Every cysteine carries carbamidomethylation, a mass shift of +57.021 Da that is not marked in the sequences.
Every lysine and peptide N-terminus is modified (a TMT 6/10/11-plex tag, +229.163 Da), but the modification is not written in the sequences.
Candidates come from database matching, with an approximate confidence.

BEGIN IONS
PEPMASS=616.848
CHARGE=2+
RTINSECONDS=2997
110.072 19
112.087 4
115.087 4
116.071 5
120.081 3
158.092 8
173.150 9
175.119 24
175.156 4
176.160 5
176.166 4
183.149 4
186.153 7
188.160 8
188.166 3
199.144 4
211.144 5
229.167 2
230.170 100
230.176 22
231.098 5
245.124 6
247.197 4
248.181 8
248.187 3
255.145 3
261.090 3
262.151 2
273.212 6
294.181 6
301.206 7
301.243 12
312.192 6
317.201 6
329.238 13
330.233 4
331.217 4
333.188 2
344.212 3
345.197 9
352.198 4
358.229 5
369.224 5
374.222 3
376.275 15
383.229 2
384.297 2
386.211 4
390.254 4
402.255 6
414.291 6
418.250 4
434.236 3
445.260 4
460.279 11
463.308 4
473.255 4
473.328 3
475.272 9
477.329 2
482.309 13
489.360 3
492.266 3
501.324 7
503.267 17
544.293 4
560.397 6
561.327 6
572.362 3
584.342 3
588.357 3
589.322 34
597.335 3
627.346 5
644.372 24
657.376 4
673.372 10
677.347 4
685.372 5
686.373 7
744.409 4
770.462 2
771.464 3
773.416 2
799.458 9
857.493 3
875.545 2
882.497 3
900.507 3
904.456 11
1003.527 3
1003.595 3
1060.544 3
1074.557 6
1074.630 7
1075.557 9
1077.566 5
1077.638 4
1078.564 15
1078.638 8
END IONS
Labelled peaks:
112.087  imm(R-NH3)
158.092  y1-NH3
175.119  y1
230.170  tag ion
245.124  y2-NH3
262.151  y2
294.181  int(PLT-H2O)
301.243  a1
312.192  int(PLT)
329.238  b1
333.188  y3
383.229  int(PLTA)
434.236  y4
460.279  b2
561.327  a3
589.322  b3
627.346  y6-NH3
644.372  y6
686.373  b4
771.464  a5
773.416  y7
799.458  b5
882.497  b6-H2O
900.507  b6
904.456  y8
Assignment: VMEPLTASR
Assignment confidence: almost certain, 99%
Chemical formula: C50[13C]4H94N13[15N]O16S
Theoretical neutral mass: 1231.6797 Da
Bonds covered: 8 of 8
Precursor neutral mass: 1231.681 Da
Order not shown by the fragments: none
Probable co-eluting peptide: QSIDALK [z=2] - y1 376.275, b2 445.260, y2 489.360, y3 560.397, b4 673.372, b5 744.409, b6 857.493, y6 875.545

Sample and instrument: The sample is from Homo sapiens. Sample details: run type: fraction series; material: cells; fraction: 4. Proteins were subjected to digestion with trypsin. Setup: Q Exactive HF, HCD.